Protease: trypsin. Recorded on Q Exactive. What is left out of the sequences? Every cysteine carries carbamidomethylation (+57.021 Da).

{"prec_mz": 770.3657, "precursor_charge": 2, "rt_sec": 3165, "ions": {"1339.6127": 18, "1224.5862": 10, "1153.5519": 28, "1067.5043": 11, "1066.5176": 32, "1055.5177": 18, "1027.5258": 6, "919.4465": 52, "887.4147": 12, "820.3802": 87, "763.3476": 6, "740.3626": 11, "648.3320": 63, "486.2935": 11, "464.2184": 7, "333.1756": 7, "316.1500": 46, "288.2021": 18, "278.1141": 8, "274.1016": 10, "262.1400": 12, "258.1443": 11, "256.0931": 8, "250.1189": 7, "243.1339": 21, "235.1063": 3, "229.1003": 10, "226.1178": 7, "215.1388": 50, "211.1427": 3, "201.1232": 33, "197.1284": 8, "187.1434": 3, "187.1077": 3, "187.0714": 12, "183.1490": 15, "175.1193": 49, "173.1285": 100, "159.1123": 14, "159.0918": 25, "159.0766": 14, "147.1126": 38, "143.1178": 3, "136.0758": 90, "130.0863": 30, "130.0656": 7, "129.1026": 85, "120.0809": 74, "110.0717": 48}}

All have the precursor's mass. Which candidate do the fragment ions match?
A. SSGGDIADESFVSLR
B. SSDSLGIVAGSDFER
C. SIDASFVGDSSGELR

C, that is, SIDASFVGDSSGELR. The b and y ions that match come to 2 for A, 1 for B and 11 for C.

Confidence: 0.99
Interpreted peaks: 120.08: F immonium, 159.08: int AS, 173.13: a2, 175.12: y1, 187.07: int DA, 201.12: b2, 215.14: int EL-CO, 235.11: int SF, 243.13: int EL, 256.09: int DAS-H2O, 274.10: int DAS, 288.20: y2, 316.15: b3, 648.33: y6, 820.38: y8, 919.45: y9, 1066.52: y10, 1153.55: y11, 1224.59: y12, 1339.61: y13